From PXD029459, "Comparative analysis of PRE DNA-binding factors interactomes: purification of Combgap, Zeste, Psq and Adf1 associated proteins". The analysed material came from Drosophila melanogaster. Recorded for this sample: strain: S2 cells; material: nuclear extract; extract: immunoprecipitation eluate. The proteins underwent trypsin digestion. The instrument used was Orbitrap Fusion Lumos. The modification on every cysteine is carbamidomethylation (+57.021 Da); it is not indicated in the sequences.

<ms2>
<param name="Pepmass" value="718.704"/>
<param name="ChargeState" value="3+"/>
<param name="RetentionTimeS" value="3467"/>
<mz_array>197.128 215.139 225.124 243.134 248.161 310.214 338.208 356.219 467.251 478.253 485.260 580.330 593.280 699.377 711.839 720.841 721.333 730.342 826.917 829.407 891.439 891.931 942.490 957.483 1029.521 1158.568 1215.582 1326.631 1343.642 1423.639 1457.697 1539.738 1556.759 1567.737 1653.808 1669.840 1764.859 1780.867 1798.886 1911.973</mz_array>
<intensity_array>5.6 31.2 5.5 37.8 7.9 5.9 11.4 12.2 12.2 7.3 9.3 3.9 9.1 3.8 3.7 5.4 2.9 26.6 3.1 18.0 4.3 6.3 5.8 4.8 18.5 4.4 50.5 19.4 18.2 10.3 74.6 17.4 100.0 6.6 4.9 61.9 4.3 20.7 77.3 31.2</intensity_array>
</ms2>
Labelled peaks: 1556.76 y14, 1798.89 y16, 1457.70 y13, 1669.84 y15, 1215.58 y11, 243.13 b2, 215.14 a2, 1911.97 y17, 730.34 y6, 1780.87 y16-H2O, 1326.63 y12-NH3, 1029.52 y9, 1343.64 y12, 829.41 y7, 1539.74 y14-NH3, 467.25 b4-H2O, 356.22 b3, 338.21 b3-H2O, 485.26 b4, 593.28 y5, 248.16 y2, 478.25 y4, 942.49 y8, 225.12 b2-H2O, 720.84 y13-NH3^2+, 1158.57 y10, 891.44 y16-NH3^2+, 580.33 b5-H2O, 826.92 y15-NH3^2+
Sequence: ELIEIVNQGESIVHDTETK
Chance of being right: 99%
Modified residues: none | Formula: C92H152N24O35 | Intensity explained: 92% | Backbone bonds with an ion: 15 of 18 | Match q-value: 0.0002 | Order taken from the database: E1-L2, T16-E17, T18-K19